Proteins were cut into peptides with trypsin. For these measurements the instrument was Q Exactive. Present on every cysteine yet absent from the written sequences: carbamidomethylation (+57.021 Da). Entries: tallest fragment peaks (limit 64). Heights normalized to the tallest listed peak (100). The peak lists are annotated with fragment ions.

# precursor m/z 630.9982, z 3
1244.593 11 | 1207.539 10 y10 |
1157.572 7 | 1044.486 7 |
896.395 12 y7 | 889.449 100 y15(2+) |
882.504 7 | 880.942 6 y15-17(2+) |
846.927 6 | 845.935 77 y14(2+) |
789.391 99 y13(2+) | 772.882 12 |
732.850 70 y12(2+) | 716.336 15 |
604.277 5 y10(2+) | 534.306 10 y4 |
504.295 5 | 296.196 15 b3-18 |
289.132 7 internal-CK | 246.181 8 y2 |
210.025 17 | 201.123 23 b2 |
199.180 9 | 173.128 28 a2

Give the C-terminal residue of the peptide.
That is lysine (K).

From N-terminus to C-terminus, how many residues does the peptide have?
16 residues in total.

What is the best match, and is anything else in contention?
LSILTRPVDCSDCKVK
Reliability: 0.99
Also possible: none

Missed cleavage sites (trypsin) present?
1 in total, after K14.

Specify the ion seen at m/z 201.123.
m/z 201.123, ion b2, the first 2 residues (LS), charge 1+.